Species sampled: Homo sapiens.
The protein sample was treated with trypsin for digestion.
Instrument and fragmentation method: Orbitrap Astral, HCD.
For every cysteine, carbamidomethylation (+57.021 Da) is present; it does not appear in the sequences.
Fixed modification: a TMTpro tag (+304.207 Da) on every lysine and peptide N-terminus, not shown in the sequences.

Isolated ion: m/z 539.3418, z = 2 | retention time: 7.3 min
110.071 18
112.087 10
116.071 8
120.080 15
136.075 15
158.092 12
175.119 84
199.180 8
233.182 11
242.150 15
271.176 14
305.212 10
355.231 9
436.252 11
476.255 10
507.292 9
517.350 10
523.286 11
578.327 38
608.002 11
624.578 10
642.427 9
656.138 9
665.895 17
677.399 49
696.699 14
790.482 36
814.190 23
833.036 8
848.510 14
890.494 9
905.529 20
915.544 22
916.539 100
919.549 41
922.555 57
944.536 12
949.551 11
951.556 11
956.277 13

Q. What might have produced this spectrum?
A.
* MAAVLLR (firm, 98%)

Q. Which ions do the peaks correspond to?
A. {"y1": 175.119, "b4": 677.399, "b3": 578.327, "b5": 790.482, "internal AAV": 242.150, "y2-NH3": 271.176, "y1-NH3": 158.092, "b1": 436.252, "tag ion": 305.212, "R-NH3 immonium": 112.087, "y6": 642.427, "internal AAVL": 355.231, "b2": 507.292}

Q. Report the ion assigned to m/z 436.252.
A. The peak at m/z 436.252 is b1: the first residue (M), charge 1+.

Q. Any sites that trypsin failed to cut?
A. None were missed.